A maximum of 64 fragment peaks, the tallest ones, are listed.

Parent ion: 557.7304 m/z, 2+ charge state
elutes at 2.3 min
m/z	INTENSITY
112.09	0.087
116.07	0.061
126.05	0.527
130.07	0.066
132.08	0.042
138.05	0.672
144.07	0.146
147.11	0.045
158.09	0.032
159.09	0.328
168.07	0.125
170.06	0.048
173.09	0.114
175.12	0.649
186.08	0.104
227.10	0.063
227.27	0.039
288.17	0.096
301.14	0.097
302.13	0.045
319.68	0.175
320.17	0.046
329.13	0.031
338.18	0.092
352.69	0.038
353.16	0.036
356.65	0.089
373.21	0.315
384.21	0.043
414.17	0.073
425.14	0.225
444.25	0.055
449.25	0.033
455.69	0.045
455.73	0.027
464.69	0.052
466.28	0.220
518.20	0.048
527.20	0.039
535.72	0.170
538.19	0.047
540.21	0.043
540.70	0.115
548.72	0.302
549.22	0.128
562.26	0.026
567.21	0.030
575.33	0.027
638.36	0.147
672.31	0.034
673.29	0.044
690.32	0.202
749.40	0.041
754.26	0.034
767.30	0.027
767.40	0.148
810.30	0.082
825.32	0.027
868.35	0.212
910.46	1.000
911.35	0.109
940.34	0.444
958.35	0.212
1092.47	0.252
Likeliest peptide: WTDQSGQDR with a sodium ion in place of a proton (+21.982 Da) (unlocalised)
How sure: highly likely
Marked peaks: 175.12 = y1, 940.34 = b8, 159.09 = W immonium, 548.72 = p-H2O++, 425.14 = b3, 690.32 = y6, 549.22 = p-NH3++, 911.35 = y8-NH3, 112.09 = R-NH3 immonium, 810.30 = y7-NH3, 414.17 = y7++, 464.69 = y8++, 455.69 = y8-H2O++, 673.29 = y6-NH3, 672.31 = y6-H2O, 158.09 = y1-NH3, 825.32 = b7, 562.26 = y5

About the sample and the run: The protein sample was treated with trypsin for digestion. Fragmented using HCD.